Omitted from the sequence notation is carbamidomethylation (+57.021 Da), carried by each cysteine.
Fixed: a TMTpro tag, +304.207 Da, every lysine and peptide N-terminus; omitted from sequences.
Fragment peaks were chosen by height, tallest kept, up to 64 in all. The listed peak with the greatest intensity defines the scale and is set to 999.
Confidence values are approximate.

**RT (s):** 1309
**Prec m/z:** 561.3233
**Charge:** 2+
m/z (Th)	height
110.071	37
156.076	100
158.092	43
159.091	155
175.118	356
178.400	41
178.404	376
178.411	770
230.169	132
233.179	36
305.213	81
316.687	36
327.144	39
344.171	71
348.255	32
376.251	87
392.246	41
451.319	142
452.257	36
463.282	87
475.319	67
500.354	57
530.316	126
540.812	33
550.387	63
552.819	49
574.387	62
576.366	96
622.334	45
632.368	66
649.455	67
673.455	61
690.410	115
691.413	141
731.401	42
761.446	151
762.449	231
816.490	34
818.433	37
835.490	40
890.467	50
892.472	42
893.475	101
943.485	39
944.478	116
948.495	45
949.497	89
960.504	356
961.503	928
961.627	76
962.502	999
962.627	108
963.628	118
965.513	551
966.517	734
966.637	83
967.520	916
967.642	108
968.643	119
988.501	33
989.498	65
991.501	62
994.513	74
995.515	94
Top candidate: SALNAWR (prob. 0.75)
Explained peaks:
- 158.092: y(1)-NH3
- 159.091: immonium W
- 175.118: y(1)
- 305.213: whole tag
- 344.171: y(2)-NH3
- 392.246: b(1)
- 463.282: b(2)
- 576.366: b(3)
- 690.410: b(4)
- 761.446: b(5)

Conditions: Sample: Homo sapiens. Digestion enzyme: trypsin. Acquired on Orbitrap Fusion Lumos with HCD.